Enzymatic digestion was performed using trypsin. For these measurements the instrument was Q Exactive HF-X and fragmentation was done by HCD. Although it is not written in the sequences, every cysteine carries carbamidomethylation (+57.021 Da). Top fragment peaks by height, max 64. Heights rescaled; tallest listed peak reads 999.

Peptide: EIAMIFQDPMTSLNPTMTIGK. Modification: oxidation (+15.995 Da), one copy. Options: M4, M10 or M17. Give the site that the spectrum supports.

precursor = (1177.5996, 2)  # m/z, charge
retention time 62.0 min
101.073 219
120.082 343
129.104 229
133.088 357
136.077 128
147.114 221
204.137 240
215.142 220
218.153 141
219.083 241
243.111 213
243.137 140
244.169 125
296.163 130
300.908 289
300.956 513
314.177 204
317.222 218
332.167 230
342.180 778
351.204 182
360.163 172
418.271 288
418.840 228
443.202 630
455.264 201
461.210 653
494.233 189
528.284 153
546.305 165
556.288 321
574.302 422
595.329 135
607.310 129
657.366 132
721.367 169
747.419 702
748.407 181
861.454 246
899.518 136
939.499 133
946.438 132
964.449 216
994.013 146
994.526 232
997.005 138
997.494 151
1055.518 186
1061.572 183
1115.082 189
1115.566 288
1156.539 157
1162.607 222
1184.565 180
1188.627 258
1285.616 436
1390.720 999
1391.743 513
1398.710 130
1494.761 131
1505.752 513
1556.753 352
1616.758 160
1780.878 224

b4 at 461.210, y13 at 1390.720 and y14 at 1505.752 can be matched with the modification on M4, but not with it on M10. Putting the modification on M4 matches b4 at 461.210, y7 at 747.419 and y13 at 1390.720; putting it on M17 does not. The peptide is EIAM(ox)IFQDPMTSLNPTMTIGK; the site is M4.

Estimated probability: 0.90
Fragment annotation: 147.114 y1 +K, 204.137 y2 +G, 317.222 y3 +I, 418.271 y4 +T, 747.419 y7 +PTM, 861.454 y8 +N, 1061.572 y10 +SL, 1390.720 y13 +PMT, 1505.752 y14 +D, 1780.878 y16 +FQ, 243.137 b2 +EI, 314.177 b3 +A, 461.210 b4 +M(ox), 574.302 b5 +I, 721.367 b6 +F, 964.449 b8 +QD, 129.104 y1-H2O, 296.163 b3-H2O, 443.202 b4-H2O, 556.288 b5-H2O, 657.366 b6-CH4SO, 946.438 b8-H2O, 215.142 a2, 546.305 a5, 219.083 int. AM(ox), 332.167 int. IAM(ox), 101.073 immonium Q, 120.082 immonium F